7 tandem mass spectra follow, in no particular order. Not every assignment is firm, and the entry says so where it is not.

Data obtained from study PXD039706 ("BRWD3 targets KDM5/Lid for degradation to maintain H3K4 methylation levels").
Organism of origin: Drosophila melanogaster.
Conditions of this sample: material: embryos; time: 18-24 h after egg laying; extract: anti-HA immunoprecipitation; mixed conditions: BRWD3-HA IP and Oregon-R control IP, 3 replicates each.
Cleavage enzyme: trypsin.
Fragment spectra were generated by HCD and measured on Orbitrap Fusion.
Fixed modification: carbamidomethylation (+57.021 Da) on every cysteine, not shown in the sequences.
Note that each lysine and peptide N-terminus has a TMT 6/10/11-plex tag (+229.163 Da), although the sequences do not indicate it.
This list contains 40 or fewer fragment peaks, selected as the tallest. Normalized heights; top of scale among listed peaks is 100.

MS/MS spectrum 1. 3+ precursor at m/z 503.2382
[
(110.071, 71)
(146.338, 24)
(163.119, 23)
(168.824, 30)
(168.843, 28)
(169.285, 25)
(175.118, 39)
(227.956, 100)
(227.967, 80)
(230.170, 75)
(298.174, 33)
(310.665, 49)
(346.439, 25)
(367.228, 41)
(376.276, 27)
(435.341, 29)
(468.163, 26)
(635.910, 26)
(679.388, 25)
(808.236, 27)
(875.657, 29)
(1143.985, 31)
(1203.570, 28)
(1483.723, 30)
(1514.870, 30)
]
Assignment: no reliable match

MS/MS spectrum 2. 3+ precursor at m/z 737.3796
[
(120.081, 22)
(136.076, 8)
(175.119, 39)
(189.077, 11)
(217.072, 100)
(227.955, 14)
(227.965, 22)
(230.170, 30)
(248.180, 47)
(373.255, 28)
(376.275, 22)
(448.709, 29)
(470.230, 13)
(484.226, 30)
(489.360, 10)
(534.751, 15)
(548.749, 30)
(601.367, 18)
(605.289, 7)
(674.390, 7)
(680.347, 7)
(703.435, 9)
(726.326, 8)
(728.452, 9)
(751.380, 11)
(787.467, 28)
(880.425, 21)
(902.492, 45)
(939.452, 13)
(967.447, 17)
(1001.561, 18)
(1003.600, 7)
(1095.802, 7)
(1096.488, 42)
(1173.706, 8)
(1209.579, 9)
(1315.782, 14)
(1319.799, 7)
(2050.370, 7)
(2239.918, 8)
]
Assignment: not identified

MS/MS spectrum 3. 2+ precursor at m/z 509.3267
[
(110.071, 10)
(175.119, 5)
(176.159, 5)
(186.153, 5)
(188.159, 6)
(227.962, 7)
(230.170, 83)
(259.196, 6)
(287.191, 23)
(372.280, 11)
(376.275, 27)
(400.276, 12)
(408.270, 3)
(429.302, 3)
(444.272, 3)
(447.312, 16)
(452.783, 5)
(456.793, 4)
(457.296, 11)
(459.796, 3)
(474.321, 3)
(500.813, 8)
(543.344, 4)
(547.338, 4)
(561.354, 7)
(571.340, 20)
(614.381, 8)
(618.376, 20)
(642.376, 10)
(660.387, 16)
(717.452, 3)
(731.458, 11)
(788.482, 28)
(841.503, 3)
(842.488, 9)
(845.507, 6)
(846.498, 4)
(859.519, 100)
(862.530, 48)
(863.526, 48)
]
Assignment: GIGGAGK, outside chance or GLGGGAK, outside chance
Identified fragments under the best match: [(376.275, "y1"), (561.354, "y4"), (618.376, "y5"), (731.458, "y6"), (287.191, "b1"), (400.276, "b2"), (457.296, "b3"), (642.376, "b6"), (543.344, "y4-H2O"), (259.196, "a1"), (372.280, "a2"), (429.302, "a3"), (614.381, "a6"), (500.813, "precursor-NH3^2+"), (230.170, "cleaved tag")]

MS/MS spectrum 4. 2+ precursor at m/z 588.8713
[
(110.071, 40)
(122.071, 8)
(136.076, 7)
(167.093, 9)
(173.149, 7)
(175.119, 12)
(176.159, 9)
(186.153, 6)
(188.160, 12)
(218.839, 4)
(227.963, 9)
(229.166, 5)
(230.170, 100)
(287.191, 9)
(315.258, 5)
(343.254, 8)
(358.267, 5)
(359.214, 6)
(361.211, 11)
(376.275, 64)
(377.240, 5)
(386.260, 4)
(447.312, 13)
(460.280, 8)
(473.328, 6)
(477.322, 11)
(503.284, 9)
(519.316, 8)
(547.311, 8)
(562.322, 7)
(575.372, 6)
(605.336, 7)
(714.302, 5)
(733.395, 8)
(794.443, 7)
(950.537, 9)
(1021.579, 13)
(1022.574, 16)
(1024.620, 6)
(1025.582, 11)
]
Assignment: no peptide assigned

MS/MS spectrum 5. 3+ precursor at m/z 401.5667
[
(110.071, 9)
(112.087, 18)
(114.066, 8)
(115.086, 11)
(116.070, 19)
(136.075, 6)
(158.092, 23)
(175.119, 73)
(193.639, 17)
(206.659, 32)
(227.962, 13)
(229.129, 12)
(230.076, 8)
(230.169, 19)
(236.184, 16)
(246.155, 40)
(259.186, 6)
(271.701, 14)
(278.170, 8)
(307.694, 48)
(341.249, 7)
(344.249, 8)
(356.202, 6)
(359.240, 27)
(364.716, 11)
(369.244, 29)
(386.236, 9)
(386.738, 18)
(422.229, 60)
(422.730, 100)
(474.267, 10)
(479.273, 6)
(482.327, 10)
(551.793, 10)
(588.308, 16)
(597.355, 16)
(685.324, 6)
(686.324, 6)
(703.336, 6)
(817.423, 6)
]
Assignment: RLDNDLAR via the M+1 peak, probable
Bond coverage: 7 of 7
Identified fragments: [(175.119, "y1"), (246.155, "y2"), (359.240, "y3"), (474.267, "y4"), (588.308, "y5"), (703.336, "y6"), (193.639, "b1^2+"), (307.694, "b3^2+"), (364.716, "b4^2+"), (422.229, "b5^2+"), (158.092, "y1-NH3"), (229.129, "y2-NH3"), (685.324, "y6-H2O"), (482.327, "b2-NH3"), (597.355, "b3-NH3"), (356.202, "b4-NH3^2+"), (230.076, "internal DN"), (112.087, "imm(R-NH3)"), (230.169, "cleaved tag"), (422.730, "b5^2+ isotope"), (686.324, "y6-H2O isotope")]

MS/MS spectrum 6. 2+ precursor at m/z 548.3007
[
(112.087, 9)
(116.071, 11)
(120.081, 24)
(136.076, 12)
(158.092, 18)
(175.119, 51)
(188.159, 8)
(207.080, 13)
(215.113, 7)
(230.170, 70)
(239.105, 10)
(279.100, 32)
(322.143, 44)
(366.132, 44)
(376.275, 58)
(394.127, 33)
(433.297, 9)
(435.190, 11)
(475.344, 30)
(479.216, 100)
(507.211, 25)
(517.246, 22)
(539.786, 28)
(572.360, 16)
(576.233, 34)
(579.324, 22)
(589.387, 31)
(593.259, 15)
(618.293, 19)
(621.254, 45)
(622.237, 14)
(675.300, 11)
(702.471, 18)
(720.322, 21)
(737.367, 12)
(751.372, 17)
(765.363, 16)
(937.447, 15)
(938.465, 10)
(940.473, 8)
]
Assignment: unidentified

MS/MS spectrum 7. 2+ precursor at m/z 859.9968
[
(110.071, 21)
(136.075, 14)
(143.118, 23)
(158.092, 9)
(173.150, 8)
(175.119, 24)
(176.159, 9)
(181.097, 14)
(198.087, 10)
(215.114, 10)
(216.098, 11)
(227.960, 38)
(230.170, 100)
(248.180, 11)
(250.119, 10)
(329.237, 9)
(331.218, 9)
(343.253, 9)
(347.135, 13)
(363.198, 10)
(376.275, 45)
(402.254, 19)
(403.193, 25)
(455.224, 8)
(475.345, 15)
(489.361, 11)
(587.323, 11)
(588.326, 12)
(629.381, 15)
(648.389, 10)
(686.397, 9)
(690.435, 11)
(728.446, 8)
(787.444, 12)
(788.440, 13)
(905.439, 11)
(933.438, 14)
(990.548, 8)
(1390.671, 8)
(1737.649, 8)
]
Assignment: unassigned